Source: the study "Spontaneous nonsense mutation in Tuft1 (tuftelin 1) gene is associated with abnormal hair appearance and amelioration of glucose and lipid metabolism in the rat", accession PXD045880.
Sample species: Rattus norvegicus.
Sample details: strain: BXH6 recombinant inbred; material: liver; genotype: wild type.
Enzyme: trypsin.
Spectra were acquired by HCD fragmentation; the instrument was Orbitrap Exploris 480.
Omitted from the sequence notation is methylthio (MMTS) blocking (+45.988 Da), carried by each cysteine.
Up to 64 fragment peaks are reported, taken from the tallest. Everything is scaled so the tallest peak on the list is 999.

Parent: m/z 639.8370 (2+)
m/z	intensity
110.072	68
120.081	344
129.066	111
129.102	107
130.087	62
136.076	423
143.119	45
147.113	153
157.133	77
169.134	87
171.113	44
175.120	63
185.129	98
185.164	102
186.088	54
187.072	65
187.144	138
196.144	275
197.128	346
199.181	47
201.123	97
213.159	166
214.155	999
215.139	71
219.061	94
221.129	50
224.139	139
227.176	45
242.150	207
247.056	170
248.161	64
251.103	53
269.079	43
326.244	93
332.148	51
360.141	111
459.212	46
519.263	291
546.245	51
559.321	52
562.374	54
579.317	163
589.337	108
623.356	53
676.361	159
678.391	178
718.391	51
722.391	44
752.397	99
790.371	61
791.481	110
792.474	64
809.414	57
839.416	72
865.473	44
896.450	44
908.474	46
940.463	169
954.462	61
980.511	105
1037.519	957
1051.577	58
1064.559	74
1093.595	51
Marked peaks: 147.113 y1; 248.161 y2; 579.317 y5; 678.391 y6; 940.463 y8; 1037.519 y9; 519.263 y9 2+; 242.150 b2; 129.102 y1-H2O; 130.087 y1-NH3; 224.139 b2-H2O; 214.155 a2; 185.164 internal IV-CO; 187.144 internal LT-CO; 197.128 internal LT-H2O; 213.159 internal IV; 215.139 internal LT; 219.061 internal PC-CO; 247.056 internal PC; 360.141 internal IPC; 459.212 internal PCIV; 546.245 internal PCIVS
Leading candidate: QIPCIVSMLTK
Confidence: firm, 99%
Mass error: +3.8 ppm; Backbone bonds with an ion: 6 of 10; Source protein: Caspase-3 (Casp3, P55213); Location: 261-271; Protein's organism: Rattus norvegicus; Neutral mass: 1277.659 Da